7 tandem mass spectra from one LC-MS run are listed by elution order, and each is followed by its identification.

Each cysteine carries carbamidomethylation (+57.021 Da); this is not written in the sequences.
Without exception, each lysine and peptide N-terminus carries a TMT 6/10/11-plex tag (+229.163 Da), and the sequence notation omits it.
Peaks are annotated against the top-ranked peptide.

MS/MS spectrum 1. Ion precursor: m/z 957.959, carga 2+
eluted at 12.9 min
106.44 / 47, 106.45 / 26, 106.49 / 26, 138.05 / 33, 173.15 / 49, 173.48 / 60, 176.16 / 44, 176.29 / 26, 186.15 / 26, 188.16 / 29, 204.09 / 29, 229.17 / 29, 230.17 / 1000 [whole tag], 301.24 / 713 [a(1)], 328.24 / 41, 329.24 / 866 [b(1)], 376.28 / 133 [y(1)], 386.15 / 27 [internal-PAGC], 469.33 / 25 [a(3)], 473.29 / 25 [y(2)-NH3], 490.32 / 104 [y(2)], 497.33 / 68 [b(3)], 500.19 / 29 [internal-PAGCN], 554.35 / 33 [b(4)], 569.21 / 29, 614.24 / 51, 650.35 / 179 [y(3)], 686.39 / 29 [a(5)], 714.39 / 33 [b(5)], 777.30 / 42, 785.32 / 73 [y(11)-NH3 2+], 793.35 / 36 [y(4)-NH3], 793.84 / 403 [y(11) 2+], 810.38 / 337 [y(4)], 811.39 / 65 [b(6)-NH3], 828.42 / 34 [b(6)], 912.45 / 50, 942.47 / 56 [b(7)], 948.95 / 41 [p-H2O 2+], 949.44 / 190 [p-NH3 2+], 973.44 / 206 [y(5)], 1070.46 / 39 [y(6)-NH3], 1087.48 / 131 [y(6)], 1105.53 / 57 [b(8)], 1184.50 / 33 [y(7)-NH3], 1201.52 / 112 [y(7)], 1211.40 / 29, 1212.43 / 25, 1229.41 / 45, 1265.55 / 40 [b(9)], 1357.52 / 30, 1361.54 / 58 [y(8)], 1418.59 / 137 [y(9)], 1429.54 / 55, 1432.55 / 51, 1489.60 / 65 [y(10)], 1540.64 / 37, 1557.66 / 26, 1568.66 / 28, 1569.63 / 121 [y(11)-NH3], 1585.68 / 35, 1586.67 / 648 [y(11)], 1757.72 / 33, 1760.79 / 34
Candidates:
1. VPAGCNNYCCNK - 99%

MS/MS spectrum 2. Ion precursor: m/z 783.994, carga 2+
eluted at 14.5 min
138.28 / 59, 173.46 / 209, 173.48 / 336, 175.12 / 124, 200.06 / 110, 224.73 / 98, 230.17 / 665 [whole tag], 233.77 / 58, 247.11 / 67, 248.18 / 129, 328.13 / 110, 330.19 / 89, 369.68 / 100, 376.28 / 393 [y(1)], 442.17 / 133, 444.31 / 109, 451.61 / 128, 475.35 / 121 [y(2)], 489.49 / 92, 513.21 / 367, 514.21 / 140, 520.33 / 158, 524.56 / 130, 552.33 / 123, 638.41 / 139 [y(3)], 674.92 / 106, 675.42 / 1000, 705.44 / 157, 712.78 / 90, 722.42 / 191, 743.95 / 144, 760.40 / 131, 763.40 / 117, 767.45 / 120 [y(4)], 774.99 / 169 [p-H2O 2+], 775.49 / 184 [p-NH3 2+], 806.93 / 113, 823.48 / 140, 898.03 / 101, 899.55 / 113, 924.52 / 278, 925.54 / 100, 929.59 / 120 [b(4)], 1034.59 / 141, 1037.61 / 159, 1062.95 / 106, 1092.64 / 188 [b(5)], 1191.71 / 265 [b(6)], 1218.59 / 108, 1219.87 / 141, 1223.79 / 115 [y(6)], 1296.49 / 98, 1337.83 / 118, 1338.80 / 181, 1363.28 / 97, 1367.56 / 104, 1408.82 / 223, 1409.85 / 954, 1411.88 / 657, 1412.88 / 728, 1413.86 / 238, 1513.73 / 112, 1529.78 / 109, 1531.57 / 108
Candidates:
1. NKVEYVK - 90%
Protein's organism: Chlamydomonas reinhardtii

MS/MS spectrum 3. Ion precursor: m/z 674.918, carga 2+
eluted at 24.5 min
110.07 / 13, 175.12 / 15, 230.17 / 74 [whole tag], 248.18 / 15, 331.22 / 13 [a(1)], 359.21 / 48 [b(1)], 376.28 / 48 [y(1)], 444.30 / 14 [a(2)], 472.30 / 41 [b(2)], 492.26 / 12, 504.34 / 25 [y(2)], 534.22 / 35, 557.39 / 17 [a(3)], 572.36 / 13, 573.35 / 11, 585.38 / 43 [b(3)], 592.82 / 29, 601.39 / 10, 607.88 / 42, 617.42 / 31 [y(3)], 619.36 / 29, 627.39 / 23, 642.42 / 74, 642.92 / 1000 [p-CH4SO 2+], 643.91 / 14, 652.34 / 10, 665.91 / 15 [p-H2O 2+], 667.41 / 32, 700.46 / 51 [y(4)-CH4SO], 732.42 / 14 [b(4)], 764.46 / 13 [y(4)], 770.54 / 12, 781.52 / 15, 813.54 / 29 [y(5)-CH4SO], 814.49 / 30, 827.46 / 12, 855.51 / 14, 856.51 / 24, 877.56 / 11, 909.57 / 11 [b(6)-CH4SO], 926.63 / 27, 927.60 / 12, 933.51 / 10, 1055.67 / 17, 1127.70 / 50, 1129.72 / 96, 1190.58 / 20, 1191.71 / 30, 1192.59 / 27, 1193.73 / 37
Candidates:
1. ELLM(ox)LQK - 90%

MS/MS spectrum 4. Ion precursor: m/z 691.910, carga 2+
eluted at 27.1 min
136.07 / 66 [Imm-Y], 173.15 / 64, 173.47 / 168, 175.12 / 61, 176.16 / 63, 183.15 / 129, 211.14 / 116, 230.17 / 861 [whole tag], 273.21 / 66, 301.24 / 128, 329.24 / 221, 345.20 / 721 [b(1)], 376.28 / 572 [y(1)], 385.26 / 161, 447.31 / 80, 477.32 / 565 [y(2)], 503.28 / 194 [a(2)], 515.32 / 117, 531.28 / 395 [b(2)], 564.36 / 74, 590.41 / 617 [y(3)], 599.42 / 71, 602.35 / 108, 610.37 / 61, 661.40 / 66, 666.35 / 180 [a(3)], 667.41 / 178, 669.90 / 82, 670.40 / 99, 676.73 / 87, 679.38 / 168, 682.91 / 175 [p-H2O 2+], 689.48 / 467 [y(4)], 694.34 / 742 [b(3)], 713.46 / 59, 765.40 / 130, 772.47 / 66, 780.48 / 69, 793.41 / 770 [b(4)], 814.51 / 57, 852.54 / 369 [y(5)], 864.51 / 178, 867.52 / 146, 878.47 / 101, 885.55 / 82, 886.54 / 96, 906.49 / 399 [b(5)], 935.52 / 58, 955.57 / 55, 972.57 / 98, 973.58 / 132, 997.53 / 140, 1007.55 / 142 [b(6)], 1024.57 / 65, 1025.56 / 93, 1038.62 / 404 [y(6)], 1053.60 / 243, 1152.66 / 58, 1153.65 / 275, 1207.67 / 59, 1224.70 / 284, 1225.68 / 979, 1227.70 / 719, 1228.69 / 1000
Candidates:
1. DWYVITK - 99%
Protein's organism: Chlamydomonas reinhardtii

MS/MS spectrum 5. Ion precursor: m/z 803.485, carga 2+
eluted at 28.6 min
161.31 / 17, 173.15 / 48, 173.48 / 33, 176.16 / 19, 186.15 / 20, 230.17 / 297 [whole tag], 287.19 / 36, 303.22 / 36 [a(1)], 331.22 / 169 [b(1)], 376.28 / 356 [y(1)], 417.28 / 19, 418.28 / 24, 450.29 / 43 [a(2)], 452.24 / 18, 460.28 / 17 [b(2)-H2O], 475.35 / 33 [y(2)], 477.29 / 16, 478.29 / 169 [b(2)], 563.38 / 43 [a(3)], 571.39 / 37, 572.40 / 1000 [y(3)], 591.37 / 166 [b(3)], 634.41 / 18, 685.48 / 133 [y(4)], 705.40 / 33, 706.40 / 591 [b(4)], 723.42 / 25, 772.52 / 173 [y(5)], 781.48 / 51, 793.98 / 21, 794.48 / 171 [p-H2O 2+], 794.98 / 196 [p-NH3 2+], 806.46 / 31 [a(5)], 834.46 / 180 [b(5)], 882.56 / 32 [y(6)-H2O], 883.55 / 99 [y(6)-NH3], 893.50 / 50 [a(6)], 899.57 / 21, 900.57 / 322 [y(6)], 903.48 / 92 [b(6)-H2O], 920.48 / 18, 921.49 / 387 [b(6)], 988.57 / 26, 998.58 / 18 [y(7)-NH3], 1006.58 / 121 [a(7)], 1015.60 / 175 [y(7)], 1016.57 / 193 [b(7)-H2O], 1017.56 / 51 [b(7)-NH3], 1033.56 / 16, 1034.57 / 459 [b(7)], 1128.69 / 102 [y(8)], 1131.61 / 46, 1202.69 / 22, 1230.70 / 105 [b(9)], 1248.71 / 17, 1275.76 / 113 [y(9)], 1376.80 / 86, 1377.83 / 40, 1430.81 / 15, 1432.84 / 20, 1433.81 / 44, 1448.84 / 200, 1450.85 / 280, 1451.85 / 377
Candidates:
1. TFLDQSLPVK - 99%

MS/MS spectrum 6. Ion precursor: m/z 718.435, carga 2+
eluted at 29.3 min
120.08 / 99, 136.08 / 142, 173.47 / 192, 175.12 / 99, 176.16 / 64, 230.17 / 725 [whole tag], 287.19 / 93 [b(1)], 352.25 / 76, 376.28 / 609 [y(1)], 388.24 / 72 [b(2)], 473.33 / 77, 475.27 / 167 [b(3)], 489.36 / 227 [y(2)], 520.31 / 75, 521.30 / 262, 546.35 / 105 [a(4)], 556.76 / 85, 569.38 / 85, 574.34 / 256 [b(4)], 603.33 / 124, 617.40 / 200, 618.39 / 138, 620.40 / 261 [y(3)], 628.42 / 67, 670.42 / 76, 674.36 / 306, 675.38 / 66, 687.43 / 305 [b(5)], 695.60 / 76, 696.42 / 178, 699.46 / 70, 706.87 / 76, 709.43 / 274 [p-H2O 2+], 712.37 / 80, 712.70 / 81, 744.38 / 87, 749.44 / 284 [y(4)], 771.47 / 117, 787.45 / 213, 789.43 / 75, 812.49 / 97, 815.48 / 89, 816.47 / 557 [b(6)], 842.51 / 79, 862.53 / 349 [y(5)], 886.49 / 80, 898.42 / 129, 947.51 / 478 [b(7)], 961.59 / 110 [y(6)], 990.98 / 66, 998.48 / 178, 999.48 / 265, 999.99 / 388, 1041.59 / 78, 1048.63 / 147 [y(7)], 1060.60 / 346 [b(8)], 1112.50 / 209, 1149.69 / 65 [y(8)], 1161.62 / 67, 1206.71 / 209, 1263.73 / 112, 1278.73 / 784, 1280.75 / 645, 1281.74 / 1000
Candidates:
1. GTSVLEMIK - 99%

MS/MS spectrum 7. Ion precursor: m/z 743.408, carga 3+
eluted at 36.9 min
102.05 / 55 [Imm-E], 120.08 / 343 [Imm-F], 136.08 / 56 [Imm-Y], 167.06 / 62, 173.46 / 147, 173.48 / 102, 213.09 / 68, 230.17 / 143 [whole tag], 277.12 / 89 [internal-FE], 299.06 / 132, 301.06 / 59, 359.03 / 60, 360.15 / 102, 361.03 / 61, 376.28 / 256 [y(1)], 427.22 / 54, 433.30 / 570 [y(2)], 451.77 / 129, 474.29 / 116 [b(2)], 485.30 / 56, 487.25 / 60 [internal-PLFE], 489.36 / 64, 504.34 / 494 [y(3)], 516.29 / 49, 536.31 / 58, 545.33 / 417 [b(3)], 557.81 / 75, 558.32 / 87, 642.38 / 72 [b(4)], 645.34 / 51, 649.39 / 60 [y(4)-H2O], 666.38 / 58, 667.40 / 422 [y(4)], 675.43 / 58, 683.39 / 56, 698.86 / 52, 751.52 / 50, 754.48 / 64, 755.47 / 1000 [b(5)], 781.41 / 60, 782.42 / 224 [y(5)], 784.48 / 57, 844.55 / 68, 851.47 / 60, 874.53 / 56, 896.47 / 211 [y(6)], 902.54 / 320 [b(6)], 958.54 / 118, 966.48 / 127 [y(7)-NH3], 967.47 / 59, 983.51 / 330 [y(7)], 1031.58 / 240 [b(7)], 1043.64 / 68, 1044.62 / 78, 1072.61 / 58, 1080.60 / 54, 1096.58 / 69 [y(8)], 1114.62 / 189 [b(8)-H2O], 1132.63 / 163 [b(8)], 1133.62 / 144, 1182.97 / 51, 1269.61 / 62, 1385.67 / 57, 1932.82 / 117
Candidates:
1. MIAPLFETLSNDYAGK - 99%
Protein's organism: Chlamydomonas reinhardtii

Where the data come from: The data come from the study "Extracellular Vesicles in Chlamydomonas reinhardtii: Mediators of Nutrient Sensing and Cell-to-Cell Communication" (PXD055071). Sample species: Chlamydomonas reinhardtii. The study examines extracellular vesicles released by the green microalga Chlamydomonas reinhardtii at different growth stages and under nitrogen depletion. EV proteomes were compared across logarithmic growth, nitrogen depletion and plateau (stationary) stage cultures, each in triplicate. Recorded for this sample: material: extracellular vesicles from culture medium. Peptides were generated by digestion with trypsin. Instrument: Orbitrap Fusion (fragmentation by HCD).